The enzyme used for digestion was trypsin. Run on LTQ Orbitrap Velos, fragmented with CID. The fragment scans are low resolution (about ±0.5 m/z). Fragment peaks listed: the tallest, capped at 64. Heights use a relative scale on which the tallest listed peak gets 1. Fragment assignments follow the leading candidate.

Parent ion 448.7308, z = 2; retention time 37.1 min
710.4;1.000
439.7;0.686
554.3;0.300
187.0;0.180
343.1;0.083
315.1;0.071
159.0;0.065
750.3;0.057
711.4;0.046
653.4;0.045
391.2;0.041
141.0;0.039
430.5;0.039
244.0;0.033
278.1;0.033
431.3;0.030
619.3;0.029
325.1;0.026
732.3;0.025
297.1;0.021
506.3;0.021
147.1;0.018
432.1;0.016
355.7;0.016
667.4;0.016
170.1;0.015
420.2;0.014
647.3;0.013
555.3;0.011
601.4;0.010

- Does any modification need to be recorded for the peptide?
  None.

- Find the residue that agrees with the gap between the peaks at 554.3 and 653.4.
  The spacing of 99.1 matches valine (V), whose residue mass is 99.1.

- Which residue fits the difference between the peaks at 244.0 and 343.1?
  The residue mass of valine (V) is 99.1, which matches the gap of 99.1.

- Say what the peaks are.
  159.0 a2, 187.0 b2, 244.0 b3, 278.1 y2, 315.1 a4, 325.1 b4-H2O, 343.1 b4, 391.2 y3, 439.7 precursor-H2O++, 506.3 b5, 554.3 y4, 555.3 y4 M+1, 619.3 b6, 653.4 y5, 710.4 y6, 711.4 y6 M+1, 732.3 b7-H2O, 750.3 b7

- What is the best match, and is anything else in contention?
  1. GEGVYLMK [0.99]

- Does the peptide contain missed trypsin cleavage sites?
  The peptide contains none.

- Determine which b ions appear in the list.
  b2, b3, b4, b5, b6 and b7.